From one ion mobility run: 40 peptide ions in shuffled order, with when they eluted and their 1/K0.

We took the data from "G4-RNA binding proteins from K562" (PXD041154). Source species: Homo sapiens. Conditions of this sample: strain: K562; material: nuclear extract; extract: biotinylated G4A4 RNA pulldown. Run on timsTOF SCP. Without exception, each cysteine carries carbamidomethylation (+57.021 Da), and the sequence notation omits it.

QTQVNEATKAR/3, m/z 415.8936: 6.9 min, 1/K0 0.738
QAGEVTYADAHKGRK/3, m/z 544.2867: 6.7 min, 1/K0 0.784
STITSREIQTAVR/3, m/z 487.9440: 16.9 min, 1/K0 0.807
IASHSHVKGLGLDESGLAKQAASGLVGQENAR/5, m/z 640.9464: 23.0 min, 1/K0 0.926
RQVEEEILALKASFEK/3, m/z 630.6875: 31.4 min, 1/K0 0.904
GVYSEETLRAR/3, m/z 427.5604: 15.1 min, 1/K0 0.757
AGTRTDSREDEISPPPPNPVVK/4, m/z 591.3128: 16.2 min, 1/K0 0.898
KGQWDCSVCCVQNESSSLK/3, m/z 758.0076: 21.1 min, 1/K0 0.894
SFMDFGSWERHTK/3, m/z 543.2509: 28.2 min, 1/K0 0.785
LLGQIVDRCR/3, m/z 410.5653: 18.1 min, 1/K0 0.710
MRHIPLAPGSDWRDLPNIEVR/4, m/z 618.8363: 28.4 min, 1/K0 0.917
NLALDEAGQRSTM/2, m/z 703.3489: 20.9 min, 1/K0 0.953
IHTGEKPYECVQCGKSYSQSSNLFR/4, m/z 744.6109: 18.8 min, 1/K0 0.966
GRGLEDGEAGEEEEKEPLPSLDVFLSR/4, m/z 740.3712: 34.3 min, 1/K0 1.006
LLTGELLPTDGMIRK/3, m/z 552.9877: 29.1 min, 1/K0 0.849
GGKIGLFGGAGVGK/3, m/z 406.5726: 20.9 min, 1/K0 0.744
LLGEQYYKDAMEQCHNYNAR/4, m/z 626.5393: 25.8 min, 1/K0 0.875
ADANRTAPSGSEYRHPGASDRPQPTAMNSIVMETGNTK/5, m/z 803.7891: 18.0 min, 1/K0 0.990
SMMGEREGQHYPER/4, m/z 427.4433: 11.5 min, 1/K0 0.743
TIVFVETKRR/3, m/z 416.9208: 14.2 min, 1/K0 0.707
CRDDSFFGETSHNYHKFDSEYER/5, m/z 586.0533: 20.8 min, 1/K0 0.843
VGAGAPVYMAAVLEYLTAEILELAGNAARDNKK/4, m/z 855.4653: 42.9 min, 1/K0 1.052
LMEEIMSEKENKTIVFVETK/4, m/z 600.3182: 27.4 min, 1/K0 0.906
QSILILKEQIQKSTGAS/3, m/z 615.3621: 26.5 min, 1/K0 0.871
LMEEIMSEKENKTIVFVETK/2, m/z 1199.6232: 27.4 min, 1/K0 1.238
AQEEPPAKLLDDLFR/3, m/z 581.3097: 39.0 min, 1/K0 0.783
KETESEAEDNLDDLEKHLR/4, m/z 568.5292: 24.9 min, 1/K0 0.815
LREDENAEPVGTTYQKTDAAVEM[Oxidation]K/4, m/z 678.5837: 15.9 min, 1/K0 0.924
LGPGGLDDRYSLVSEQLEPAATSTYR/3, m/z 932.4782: 30.8 min, 1/K0 0.976
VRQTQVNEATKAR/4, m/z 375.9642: 6.5 min, 1/K0 0.721
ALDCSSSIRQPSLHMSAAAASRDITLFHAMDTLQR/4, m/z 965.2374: 31.3 min, 1/K0 1.129
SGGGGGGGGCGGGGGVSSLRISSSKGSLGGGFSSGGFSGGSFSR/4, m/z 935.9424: 26.0 min, 1/K0 1.050
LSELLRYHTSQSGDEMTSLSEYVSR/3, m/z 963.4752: 29.3 min, 1/K0 1.047
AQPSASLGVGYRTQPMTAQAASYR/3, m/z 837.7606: 21.3 min, 1/K0 0.977
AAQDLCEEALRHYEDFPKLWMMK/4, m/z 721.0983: 37.8 min, 1/K0 0.935
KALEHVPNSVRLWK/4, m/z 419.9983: 18.6 min, 1/K0 0.758
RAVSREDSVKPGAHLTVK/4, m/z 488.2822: 9.5 min, 1/K0 0.820
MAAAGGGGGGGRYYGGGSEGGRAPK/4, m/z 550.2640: 10.5 min, 1/K0 0.880
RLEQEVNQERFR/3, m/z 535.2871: 13.7 min, 1/K0 0.810
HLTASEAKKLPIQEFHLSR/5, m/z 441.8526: 20.6 min, 1/K0 0.766